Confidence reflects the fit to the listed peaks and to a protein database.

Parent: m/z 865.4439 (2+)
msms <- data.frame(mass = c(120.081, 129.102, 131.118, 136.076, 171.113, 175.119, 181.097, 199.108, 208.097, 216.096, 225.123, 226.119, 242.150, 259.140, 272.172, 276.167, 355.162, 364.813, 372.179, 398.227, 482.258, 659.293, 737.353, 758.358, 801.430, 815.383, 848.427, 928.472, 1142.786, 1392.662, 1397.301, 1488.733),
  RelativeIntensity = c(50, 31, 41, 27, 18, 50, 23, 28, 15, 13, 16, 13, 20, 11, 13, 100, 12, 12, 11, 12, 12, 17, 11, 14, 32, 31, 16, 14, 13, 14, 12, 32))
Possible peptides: {"LQPTFTNLGVHMDTR": 0.99}
Modified residues: none | Calculated mass: 1728.8617 Da | Explained intensity: 61% | Bond coverage: 7 of 14 | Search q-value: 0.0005 | Source protein: Central pair complex 1 (CPC1, Q6J4H1) | Taxon: Chlamydomonas reinhardtii | Precursor neutral mass: 1728.873 Da
Peak annotations:
| m/z | ion |
|---|---|
| 120.081 | imm F |
| 171.113 | internal-LG |
| 175.119 | y1+ |
| 181.097 | internal-PT-H2O |
| 199.108 | internal-PT |
| 216.096 | internal-TN |
| 225.123 | b2-NH3+ |
| 226.119 | internal-QP |
| 242.150 | b2+ |
| 259.140 | y2-NH3+ |
| 276.167 | y2+ |
| 659.293 | y5+ |
| 758.358 | y6+ |
| 815.383 | y7+ |
| 928.472 | y8+ |
| 1488.733 | y13+ |

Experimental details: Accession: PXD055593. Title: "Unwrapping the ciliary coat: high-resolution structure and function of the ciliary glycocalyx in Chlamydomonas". organism=Chlamydomonas reinhardtii. Conditions of this sample: strain: M32; genotype: wild type; material: isolated cilia. The protein sample was treated with trypsin for digestion. Fragmentation: HCD; instrument: Q Exactive HF.